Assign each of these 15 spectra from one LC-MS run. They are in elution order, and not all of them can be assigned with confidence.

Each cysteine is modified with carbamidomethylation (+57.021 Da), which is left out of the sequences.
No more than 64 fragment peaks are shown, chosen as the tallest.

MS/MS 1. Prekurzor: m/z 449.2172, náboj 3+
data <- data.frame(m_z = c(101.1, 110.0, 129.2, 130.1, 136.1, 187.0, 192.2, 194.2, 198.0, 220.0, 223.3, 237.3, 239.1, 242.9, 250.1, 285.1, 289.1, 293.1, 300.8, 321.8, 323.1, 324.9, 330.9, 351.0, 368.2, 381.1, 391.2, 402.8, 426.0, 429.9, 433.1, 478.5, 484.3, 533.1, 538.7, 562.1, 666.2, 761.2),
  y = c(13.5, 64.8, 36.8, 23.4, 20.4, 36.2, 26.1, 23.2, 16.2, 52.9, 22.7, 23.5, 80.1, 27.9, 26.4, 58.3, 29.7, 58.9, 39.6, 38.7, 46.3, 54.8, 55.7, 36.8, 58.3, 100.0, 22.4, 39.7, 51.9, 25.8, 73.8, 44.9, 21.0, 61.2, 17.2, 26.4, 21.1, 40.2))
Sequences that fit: none found

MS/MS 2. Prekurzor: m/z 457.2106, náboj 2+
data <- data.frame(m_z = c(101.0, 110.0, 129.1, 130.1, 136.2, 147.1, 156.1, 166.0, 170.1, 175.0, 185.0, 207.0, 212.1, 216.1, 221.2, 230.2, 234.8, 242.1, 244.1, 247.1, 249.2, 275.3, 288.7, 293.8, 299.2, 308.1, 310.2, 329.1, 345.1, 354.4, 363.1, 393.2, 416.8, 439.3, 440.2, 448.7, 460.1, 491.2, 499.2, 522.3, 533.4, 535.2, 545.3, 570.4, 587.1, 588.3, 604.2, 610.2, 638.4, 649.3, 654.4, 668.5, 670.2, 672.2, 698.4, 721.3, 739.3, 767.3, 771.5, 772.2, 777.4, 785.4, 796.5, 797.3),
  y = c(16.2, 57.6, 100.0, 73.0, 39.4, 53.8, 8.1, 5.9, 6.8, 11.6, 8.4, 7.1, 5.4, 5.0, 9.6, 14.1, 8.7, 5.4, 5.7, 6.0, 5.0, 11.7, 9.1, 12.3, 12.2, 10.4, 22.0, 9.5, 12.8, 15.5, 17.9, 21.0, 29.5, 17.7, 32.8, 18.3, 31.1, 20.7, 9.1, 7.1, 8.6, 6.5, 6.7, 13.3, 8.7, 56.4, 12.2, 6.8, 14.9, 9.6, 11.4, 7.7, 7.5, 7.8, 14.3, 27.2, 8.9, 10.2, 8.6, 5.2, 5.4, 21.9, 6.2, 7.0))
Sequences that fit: none found

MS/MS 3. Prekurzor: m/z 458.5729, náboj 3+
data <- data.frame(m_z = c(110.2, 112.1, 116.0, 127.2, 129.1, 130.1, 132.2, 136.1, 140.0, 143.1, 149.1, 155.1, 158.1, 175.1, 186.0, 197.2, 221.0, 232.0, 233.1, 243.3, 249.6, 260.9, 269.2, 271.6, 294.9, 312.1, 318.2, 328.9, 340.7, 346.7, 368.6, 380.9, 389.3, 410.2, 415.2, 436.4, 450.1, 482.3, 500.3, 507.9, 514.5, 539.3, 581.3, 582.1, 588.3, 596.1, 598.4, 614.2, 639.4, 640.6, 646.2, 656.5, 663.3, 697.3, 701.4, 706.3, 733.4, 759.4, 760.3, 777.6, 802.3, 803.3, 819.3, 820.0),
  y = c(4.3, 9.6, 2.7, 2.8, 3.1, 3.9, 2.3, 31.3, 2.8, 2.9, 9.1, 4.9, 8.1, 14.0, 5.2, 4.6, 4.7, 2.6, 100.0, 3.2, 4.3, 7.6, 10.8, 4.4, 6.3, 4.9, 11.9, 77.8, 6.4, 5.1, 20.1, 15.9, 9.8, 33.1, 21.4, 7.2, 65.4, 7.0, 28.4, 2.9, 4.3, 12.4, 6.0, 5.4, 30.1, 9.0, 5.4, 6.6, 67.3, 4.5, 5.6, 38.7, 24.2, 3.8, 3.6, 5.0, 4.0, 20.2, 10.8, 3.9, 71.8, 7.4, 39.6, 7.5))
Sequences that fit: unidentified

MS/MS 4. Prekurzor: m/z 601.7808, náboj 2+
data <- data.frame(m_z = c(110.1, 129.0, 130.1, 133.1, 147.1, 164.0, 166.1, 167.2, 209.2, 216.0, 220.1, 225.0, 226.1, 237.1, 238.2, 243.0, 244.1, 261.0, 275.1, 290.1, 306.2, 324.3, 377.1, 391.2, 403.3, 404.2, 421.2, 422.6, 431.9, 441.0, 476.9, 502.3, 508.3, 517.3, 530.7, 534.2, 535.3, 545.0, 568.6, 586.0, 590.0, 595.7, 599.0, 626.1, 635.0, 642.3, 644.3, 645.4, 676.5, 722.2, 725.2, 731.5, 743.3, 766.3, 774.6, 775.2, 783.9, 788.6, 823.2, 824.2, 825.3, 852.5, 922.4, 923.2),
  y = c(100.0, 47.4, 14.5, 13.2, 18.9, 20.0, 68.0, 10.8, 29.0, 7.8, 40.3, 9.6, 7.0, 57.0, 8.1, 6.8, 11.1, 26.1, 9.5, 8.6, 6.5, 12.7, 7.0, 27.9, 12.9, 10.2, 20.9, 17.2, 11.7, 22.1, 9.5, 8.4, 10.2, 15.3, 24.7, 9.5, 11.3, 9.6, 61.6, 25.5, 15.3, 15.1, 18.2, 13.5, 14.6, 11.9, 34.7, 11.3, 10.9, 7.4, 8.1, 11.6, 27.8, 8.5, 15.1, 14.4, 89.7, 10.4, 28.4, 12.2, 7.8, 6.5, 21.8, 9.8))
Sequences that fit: no reliable match

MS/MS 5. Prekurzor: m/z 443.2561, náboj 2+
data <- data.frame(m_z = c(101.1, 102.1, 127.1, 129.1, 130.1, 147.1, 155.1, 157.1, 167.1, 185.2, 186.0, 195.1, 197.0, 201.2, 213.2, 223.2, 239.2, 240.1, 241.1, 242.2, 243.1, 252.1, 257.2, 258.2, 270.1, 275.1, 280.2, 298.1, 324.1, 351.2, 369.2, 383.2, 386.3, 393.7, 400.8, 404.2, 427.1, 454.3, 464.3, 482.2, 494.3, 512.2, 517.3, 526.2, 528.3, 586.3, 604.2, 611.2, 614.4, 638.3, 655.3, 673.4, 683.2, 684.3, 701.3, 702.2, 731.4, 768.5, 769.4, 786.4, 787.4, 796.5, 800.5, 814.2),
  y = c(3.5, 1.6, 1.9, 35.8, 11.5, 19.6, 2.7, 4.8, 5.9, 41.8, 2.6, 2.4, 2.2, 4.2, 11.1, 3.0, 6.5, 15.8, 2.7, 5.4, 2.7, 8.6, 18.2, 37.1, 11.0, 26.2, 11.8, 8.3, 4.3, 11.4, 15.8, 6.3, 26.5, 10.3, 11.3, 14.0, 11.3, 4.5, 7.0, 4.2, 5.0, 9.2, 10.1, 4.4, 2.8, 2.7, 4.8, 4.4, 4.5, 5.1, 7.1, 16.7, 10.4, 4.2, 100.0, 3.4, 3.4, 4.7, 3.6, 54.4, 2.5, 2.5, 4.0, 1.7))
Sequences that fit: unidentified

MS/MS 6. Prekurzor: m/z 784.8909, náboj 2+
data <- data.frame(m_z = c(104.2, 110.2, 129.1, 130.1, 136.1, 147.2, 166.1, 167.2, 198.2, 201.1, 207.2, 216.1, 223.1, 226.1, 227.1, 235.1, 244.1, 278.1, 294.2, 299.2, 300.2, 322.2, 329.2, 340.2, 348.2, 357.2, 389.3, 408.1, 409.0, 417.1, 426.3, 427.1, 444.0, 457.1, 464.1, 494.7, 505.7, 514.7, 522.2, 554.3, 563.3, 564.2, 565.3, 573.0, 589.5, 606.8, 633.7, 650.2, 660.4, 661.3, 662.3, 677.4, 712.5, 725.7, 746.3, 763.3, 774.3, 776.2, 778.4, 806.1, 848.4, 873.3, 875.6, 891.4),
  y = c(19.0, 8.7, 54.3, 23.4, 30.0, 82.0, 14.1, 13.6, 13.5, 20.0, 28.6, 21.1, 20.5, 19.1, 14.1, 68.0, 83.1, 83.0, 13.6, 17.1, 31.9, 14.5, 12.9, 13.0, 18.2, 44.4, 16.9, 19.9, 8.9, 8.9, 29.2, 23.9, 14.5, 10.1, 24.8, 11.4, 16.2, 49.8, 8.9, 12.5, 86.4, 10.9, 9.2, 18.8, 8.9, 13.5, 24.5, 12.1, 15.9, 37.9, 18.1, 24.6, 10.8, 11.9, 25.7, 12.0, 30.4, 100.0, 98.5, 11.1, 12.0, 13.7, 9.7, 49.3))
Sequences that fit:
- QDISPHITNVGEMK: 99%
Fragment ions: imm(M) = 104.2, imm(H) = 110.2, y1-H2O+ = 129.1, y1+ = 147.2, a2+ = 216.1, b2-H2O+ = 226.1, b2+ = 244.1, y2+ = 278.1, a3+ = 329.2, b3-NH3+ = 340.2, b3+ = 357.2, b4-H2O+ = 426.3, y9++ = 514.7, y5+ = 563.3, y5+ M+1 = 564.2, y11++ = 606.8, b6-H2O+ or y6-NH3+ = 660.4, b6-NH3+ = 661.3, b6-NH3+ M+1 = 662.3, y6+ = 677.4, prec-H2O++ = 776.2, y7+ = 778.4, y8+ = 891.4

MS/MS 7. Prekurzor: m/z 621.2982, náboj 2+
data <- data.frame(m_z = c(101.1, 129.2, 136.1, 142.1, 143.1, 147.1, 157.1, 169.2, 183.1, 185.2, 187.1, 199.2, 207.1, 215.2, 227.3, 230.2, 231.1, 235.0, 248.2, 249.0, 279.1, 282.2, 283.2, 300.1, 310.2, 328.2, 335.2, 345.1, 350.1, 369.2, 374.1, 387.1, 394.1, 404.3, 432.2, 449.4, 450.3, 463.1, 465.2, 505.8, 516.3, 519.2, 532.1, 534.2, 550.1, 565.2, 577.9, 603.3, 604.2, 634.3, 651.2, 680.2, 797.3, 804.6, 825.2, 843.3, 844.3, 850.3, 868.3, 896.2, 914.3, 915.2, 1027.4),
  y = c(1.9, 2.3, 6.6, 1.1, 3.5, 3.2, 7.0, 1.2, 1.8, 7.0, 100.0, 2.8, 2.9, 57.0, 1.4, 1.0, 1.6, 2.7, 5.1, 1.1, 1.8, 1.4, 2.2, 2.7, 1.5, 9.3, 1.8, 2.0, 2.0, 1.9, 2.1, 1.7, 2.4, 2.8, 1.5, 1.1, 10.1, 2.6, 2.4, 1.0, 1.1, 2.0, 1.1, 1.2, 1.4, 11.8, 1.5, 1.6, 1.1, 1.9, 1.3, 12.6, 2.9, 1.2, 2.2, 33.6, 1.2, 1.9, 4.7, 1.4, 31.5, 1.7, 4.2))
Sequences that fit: unassigned

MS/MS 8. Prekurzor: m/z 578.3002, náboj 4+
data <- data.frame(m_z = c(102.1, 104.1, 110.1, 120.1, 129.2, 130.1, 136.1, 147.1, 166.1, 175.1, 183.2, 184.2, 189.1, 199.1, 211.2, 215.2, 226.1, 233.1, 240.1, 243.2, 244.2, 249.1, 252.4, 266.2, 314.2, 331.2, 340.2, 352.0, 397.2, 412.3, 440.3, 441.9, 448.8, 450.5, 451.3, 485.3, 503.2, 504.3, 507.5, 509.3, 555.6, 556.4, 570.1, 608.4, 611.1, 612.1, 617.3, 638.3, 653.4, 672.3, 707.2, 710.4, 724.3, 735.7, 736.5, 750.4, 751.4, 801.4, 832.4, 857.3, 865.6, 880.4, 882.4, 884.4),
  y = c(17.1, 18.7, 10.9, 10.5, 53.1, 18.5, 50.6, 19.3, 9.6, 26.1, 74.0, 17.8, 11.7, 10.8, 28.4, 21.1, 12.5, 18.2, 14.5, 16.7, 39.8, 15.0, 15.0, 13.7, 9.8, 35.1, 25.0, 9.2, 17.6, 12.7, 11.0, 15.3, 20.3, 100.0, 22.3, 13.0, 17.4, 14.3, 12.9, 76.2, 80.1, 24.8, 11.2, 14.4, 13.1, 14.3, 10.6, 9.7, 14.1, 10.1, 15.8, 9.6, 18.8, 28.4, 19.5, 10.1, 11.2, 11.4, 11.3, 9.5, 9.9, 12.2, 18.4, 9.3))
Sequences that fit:
- LEKPIEMGSSEPLPIADGDRR: 95%
Fragment ions: imm(M) = 104.1, y1+ = 175.1, a2+ = 215.2, b2+ = 243.2, y4++ = 252.4, y2-NH3+ = 314.2, y2+ = 331.2, y4+ = 503.2, y10++ = 555.6, y6-NH3+ = 672.3, b6+ = 710.4, y14++ = 735.7, y16++ = 865.6, b8-H2O+ = 880.4

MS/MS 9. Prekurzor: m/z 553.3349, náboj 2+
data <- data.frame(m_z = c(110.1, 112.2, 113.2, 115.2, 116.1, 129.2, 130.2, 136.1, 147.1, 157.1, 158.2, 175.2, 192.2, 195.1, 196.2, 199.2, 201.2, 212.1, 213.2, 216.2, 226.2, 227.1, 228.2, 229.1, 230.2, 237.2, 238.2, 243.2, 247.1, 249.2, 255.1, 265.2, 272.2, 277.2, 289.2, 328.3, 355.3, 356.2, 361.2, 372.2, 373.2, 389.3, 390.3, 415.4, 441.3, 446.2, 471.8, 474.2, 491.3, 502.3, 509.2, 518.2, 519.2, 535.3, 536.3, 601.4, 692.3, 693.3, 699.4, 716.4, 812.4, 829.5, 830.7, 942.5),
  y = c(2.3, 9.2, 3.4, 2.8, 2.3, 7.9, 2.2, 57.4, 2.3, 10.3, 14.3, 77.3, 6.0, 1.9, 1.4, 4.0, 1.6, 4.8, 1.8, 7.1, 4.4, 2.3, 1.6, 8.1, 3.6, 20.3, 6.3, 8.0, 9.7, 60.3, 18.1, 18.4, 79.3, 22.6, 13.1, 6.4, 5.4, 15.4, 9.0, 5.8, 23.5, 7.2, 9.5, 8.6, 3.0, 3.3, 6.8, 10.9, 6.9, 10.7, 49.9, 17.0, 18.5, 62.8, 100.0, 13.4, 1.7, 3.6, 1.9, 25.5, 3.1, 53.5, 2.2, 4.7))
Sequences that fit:
- YLLDVLNKK: 98%
Fragment ions: y1+ = 147.1, a2+ = 249.2, b2+ = 277.2, b3-NH3+ = 373.2, y3+ = 389.3, b3+ = 390.3, y7++ = 415.4, y4+ = 502.3, y5+ = 601.4, y6+ = 716.4, y7-NH3+ = 812.4, y7+ = 829.5, y7+ M+1 = 830.7

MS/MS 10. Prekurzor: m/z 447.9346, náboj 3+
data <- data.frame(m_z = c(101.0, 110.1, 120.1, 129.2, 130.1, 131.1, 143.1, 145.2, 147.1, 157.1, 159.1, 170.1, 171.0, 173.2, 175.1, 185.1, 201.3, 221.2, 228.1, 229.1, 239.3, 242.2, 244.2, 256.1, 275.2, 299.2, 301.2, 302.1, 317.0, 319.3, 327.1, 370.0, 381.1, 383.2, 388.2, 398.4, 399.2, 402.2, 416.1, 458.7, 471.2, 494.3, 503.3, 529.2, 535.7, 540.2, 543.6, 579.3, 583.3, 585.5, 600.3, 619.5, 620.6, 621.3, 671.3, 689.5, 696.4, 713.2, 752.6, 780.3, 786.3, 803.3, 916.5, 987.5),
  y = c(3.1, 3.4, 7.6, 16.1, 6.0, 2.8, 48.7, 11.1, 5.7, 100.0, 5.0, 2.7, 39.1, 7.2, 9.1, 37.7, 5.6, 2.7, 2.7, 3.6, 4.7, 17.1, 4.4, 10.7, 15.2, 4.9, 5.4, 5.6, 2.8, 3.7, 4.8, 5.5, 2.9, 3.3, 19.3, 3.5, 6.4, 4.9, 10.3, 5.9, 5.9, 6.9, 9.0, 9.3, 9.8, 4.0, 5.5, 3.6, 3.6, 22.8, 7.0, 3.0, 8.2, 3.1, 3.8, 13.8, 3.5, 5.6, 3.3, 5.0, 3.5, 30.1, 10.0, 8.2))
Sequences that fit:
- ALAVALNWDIKK: 75%
- ALAVALNWDLKK: 20%
Fragment ions (top candidate): y1+ = 147.1, a2+ = 157.1, imm(W) = 159.1, b2+ = 185.1, a3+ = 228.1, b3+ = 256.1, y2+ = 275.2, y3+ = 388.2, y6++ = 402.2, y7++ = 458.7, y8++ = 494.3, y4+ = 503.3, y10++ = 579.3, y5-H2O+ = 671.3, y5+ = 689.5, y6+ = 803.3, y7+ = 916.5, y8+ = 987.5

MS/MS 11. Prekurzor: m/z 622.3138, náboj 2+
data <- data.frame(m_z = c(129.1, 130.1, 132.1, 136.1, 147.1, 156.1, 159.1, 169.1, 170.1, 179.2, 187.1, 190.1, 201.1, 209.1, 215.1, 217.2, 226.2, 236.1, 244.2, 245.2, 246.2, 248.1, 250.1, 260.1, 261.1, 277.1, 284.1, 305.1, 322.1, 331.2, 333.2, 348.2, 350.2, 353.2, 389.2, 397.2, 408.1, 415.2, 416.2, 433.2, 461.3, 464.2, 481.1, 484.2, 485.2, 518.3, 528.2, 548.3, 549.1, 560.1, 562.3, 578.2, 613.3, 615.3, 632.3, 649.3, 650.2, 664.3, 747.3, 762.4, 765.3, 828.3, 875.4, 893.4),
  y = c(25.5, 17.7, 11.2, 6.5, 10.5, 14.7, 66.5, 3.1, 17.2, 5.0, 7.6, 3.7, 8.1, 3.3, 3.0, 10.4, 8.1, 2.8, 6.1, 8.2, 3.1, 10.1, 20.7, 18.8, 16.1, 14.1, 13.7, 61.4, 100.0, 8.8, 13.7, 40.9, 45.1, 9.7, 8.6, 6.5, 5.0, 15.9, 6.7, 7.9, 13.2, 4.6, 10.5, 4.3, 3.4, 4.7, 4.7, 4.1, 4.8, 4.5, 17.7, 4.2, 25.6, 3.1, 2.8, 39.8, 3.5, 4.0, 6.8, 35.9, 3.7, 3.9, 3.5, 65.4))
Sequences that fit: unknown

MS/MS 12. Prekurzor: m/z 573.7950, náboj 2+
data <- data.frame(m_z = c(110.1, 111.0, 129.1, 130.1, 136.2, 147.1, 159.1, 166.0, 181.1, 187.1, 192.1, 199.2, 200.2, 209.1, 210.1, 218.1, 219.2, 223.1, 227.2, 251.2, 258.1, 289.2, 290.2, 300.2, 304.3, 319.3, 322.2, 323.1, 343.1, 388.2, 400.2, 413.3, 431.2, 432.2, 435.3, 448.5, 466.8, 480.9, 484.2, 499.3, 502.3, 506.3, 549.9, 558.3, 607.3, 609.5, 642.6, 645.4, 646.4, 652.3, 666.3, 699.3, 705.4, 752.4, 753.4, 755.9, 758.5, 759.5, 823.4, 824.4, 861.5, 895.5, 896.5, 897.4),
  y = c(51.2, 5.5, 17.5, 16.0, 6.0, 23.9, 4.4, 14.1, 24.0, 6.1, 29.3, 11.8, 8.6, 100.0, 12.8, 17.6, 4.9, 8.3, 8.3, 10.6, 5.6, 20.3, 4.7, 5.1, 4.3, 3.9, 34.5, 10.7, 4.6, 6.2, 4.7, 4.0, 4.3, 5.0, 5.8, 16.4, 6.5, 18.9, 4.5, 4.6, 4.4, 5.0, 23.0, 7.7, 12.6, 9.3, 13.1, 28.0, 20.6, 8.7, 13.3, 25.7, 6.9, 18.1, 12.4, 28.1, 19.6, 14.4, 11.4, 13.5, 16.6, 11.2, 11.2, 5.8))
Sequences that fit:
- DAVGVCLLGDK: 90%
Fragment ions: y1-H2O+ = 129.1, y1+ = 147.1, a2+ = 159.1, b2+ = 187.1, a3+ = 258.1, y3+ = 319.3, b4+ = 343.1, y8++ = 431.2, y4+ = 432.2, y9++ = 480.9, y6+ = 705.4, y8+ = 861.5

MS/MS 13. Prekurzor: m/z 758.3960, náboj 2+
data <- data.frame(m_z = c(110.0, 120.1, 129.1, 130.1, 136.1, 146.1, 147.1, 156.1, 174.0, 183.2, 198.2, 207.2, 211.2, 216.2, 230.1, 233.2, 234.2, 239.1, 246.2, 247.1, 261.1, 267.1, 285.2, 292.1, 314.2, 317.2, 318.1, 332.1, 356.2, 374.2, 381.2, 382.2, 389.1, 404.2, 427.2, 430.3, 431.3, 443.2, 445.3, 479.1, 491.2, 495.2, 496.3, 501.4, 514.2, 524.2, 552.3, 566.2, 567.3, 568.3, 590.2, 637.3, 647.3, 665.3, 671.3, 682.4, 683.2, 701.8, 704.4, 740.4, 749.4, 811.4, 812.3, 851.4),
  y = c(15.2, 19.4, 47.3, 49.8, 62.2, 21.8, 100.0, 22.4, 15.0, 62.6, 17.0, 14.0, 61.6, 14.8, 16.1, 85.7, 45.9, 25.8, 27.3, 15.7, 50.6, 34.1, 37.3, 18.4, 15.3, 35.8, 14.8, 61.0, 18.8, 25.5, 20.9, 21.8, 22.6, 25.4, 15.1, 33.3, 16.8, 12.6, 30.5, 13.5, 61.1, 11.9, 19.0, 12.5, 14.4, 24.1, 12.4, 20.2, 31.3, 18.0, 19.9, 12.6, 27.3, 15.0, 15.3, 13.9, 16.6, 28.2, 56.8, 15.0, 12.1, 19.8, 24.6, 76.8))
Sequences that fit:
- LPYAGYFGGVSGLSK: 99%
Fragment ions: imm(F) = 120.1, y1-H2O+ = 129.1, imm(Y) = 136.1, y1+ = 147.1, a2+ = 183.2, b2+ = 211.2, y2+ = 234.2, b3-H2O+ = 356.2, b3+ = 374.2, y4+ = 404.2, b4-H2O+ = 427.2, b4+ = 445.3, y5+ = 491.2, y6+ = 590.2, a6+ = 637.3, b6-H2O+ or y7+ = 647.3, b6+ = 665.3, y8+ = 704.4, prec-H2O++ = 749.4, b7+ = 812.3, y9+ = 851.4

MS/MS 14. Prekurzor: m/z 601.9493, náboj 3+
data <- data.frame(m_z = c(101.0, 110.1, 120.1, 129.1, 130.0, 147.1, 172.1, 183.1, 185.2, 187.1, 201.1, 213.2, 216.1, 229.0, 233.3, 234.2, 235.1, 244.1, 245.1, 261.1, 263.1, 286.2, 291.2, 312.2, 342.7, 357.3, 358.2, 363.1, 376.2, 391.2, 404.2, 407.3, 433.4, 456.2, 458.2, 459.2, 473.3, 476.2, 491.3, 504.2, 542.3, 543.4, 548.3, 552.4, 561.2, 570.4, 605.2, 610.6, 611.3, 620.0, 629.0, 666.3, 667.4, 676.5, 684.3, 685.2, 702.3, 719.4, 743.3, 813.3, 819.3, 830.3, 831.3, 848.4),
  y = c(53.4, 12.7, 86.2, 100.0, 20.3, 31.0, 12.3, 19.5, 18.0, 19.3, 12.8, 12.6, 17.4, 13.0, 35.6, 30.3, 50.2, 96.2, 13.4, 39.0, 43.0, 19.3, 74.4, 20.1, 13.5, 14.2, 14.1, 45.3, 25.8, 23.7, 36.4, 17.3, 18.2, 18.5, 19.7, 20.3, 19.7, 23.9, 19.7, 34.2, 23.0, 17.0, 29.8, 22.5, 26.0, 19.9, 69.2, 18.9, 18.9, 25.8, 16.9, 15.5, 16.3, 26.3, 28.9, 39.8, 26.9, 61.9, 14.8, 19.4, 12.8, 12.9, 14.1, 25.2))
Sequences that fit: unassigned

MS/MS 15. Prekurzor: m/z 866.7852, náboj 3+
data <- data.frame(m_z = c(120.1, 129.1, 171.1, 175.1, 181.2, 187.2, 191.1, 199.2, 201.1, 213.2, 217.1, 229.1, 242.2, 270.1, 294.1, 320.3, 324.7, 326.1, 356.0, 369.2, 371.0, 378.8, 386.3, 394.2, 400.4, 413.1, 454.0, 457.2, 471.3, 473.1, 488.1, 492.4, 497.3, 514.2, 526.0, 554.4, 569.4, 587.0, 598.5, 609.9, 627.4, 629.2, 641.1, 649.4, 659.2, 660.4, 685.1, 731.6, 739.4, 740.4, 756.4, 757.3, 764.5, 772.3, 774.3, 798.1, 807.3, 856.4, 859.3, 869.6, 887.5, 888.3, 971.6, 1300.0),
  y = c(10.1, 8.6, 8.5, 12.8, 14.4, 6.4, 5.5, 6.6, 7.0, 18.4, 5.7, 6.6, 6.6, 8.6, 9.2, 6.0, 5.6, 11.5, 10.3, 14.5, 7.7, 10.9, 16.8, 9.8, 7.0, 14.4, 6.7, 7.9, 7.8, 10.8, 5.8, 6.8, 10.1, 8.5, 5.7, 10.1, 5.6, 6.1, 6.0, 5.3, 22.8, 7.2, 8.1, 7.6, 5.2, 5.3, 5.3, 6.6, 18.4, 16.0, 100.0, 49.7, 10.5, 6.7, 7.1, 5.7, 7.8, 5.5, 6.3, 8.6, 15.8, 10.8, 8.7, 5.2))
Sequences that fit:
- IKDNGVLFPDISMTPTIPWSPNR: 99%
Fragment ions: imm(F) = 120.1, y1+ = 175.1, b2+ = 242.2, y3-NH3+ = 369.2, y6++ = 378.8, y3+ = 386.3, b4+ = 471.3, y4+ = 473.1, b6+ = 627.4, y5+ = 659.2, y6-NH3+ = 739.4, y6+ = 756.4, y6+ M+1 = 757.3, y7+ = 869.6, b8+ = 887.5, b8+ M+1 = 888.3

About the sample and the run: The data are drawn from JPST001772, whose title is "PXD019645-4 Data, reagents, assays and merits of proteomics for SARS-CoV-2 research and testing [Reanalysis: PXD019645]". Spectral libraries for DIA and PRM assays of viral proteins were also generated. The peptides result from digestion with trypsin. These spectra were measured on Orbitrap Fusion Lumos. Low-resolution MS/MS; allow 0.5 m/z on fragment masses.